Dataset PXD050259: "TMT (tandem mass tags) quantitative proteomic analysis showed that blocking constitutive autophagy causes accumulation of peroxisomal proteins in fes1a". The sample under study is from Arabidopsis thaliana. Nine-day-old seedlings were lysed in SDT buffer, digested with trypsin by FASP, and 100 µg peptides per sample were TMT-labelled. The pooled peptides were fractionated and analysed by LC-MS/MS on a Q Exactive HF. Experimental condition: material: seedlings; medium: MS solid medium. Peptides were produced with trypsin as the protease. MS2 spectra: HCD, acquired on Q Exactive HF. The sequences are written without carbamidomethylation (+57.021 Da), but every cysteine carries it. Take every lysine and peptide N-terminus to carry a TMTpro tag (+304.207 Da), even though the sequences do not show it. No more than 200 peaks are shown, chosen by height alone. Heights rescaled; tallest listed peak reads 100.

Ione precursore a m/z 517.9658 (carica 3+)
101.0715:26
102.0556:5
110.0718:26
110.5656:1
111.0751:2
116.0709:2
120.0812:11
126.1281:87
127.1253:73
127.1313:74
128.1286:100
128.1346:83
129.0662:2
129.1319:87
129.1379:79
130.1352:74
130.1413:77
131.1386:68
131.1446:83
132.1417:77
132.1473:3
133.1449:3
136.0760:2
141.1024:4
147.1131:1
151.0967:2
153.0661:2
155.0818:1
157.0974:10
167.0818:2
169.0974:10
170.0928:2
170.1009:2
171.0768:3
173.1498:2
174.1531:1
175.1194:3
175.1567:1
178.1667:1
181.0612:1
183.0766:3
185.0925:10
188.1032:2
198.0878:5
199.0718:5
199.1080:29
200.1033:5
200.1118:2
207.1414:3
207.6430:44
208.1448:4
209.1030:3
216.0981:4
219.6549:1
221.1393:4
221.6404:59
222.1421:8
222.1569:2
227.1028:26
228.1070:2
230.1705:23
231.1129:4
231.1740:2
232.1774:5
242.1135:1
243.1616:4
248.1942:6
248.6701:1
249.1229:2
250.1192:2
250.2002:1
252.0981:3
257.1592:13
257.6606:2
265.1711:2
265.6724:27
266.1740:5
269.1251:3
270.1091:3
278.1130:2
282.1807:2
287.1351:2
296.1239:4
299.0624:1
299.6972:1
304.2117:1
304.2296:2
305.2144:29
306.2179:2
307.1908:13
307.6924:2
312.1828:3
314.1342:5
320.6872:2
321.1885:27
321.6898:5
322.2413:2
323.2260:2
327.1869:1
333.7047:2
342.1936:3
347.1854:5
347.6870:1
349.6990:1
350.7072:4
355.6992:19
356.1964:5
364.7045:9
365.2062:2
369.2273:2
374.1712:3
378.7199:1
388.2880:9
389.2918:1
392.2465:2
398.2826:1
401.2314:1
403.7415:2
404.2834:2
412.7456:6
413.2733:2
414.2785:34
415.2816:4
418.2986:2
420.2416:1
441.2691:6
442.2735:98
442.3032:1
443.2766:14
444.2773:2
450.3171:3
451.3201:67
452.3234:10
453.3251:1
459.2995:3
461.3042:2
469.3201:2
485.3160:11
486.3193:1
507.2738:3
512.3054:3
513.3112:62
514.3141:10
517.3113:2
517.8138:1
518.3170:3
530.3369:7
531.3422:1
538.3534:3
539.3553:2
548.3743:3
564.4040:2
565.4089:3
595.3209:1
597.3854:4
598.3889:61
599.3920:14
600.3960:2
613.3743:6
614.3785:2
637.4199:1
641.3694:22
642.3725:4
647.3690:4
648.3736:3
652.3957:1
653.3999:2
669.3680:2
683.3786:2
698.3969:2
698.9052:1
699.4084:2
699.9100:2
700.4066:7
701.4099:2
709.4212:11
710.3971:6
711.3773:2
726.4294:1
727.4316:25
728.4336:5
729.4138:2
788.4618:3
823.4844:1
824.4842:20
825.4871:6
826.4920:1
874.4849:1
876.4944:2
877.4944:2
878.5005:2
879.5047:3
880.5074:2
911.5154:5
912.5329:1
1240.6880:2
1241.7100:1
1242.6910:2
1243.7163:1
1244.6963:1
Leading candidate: HAQSPEFK
Estimated probability: 0.99
Monoisotopic mass: 1550.8702 Da
Error: +3.4 ppm
Intensity explained: 82%
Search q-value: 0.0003
Measured neutral mass: 1550.876 Da
Residues whose order the peaks leave open: none
Peaks accounted for:
- y(1) +K, 451.3201
- y(2) +F, 598.3889
- y(2)++, 299.6972
- y(3) +E, 727.4316
- y(4) +P, 824.4842
- y(4)++, 412.7456
- y(5) +S, 911.5154
- b(1) +H, 442.2735
- b(1)++, 221.6404
- b(2) +A, 513.3112
- b(2)++, 257.1592
- b(3) +Q, 641.3694
- b(3)++, 321.1885
- b(4)++ +S, 364.7045
- y(3)-H2O, 709.4212
- y(4)-H2O++, 403.7415
- b(3)-H2O++, 312.1828
- b(4)-H2O, 710.3971
- b(4)-NH3, 711.3773
- b(4)-H2O++, 355.6992
- a(1), 414.2785
- a(2), 485.3160
- a(3), 613.3743
- int. SP-CO, 157.0974
- int. SP-H2O, 167.0818
- int. SP, 185.0925
- int. QS-CO, 188.1032
- int. QS-H2O, 198.0878
- int. PE-CO, 199.1080
- int. AQ, 200.1033
- int. QS, 216.0981
- int. PE, 227.1028
- int. AQS-H2O, 269.1251
- int. AQS, 287.1351
- int. SPE-H2O, 296.1239
- int. SPE, 314.1342
- int. PEF, 374.1712
- immonium Q, 101.0715
- immonium E, 102.0556
- immonium H, 110.0718
- immonium F, 120.0812
- tag ion, 305.2144
- reporter, 126.1281
- reporter, 127.1253
- reporter, 127.1313
- reporter, 128.1286
- reporter, 128.1346
- reporter, 129.1319
- reporter, 129.1379
- reporter, 130.1352
- reporter, 130.1413
- reporter, 131.1386
- reporter, 131.1446
- reporter, 132.1417
- reporter, 132.1473
- reporter, 133.1449
- immonium H isotope, 111.0751
- int. PE-CO isotope, 200.1118
- b(1)++ isotope, 222.1421
- int. PE isotope, 228.1070
- b(2)++ isotope, 257.6606
- tag ion isotope, 306.2179
- b(3)++ isotope, 321.6898
- b(4)++ isotope, 365.2062
- a(1) isotope, 415.2816
- b(1) isotope, 443.2766
- b(1) 2nd isotope, 444.2773
- y(1) isotope, 452.3234
- y(1) 2nd isotope, 453.3251
- a(2) isotope, 486.3193
- b(2) isotope, 514.3141
- y(2) isotope, 599.3920
- y(2) 2nd isotope, 600.3960
- a(3) isotope, 614.3785
- b(3) isotope, 642.3725
- y(3) isotope, 728.4336
- y(4) isotope, 825.4871
- y(4) 2nd isotope, 826.4920